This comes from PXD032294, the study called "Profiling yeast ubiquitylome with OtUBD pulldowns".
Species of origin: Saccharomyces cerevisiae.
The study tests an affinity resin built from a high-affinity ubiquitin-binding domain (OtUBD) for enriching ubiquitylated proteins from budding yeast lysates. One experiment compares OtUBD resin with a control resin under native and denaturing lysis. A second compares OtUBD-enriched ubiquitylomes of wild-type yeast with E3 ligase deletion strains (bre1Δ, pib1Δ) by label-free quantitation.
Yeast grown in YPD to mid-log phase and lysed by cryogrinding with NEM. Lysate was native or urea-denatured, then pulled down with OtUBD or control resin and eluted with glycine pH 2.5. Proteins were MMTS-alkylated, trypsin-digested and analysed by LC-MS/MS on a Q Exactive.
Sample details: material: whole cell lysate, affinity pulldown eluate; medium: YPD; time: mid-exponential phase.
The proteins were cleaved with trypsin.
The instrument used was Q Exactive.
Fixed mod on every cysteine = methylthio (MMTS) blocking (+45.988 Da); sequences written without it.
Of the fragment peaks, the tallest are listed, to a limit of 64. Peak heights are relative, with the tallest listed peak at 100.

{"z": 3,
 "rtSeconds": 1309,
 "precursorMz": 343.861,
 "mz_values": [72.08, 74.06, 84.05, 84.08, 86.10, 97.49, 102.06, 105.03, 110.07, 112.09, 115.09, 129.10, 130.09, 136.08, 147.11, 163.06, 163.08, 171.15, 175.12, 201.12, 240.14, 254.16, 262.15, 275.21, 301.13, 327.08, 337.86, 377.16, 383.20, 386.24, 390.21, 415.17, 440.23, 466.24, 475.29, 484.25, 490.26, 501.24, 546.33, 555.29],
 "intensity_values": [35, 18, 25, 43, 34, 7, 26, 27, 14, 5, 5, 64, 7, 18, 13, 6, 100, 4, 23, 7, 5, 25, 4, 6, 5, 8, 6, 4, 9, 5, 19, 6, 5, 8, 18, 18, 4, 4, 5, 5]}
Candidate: RPETAAEKK
Estimated confidence: firm, 99%
Modified residues: none | Monoisotopic mass: 1028.5615 Da | Termini: one end was not made by the enzyme | Order taken from the database: R1-P2, A6-E7
Peak annotations: {"y1 2+": 74.06, "imm. E-H2O": 84.05, "imm. K-NH3": 84.08, "imm. E": 102.06, "imm. R-NH3": 112.09, "y1-H2O": 129.10, "y1-NH3": 130.09, "y1": 147.11, "b2": 254.16, "y2": 275.21, "precursor-H2O 3+": 337.86, "b3": 383.20, "y3-H2O": 386.24, "b4-H2O": 466.24, "y4": 475.29, "b4": 484.25, "y5": 546.33, "b5": 555.29}